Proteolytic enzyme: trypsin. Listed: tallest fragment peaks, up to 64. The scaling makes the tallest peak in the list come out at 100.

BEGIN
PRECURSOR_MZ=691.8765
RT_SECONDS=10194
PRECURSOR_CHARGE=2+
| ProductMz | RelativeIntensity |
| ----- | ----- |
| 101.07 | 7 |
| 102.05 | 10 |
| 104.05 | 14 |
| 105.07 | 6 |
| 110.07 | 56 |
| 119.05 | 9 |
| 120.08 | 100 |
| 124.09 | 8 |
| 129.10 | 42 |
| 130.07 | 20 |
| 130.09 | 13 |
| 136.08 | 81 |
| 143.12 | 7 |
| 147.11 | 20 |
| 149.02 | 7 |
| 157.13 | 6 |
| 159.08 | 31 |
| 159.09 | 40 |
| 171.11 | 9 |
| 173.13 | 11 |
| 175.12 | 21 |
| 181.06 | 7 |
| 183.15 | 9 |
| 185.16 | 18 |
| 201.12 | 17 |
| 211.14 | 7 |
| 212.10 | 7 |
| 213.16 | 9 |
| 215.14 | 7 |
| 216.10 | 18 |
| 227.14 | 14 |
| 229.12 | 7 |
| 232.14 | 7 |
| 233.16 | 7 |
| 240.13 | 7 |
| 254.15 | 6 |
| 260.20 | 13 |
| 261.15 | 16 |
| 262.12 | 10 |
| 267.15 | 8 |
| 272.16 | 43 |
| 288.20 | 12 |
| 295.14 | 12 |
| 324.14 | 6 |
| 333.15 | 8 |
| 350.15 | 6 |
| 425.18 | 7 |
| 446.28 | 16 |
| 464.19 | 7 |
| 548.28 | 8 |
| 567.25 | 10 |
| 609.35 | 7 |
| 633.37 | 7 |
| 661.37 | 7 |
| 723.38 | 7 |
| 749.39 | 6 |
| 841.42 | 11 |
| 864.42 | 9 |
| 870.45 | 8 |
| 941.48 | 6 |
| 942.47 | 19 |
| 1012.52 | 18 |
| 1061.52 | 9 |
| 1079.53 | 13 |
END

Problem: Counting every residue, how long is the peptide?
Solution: The peptide has 12 residues.

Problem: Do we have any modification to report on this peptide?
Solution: No reportable modification.

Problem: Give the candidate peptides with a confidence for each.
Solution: SALVAAFNYWLK
ID confidence: near certain, 99%

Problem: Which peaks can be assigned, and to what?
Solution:
  120.08 imm. F
  136.08 imm. Y
  272.16 b3
  129.10 y1-H2O
  159.09 imm. W
  159.08 b2
  147.11 y1
  185.16 internal LV-CO
  1012.52 y8
  446.28 y3
  260.20 y2
  130.09 y1-NH3
  262.12 internal FN
  171.11 internal VA
  213.16 internal LV
  333.15 internal AFN
  870.45 y6
  723.38 y5
  425.18 internal FNY
  143.12 internal VA-CO
  464.19 internal NYW
  941.48 y7
  350.15 internal YW
  254.15 b3-H2O

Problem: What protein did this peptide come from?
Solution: Putative geranylgeranyl pyrophosphate synthase (G4VP93), residues 35 to 46.

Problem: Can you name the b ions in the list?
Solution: b2 and b3.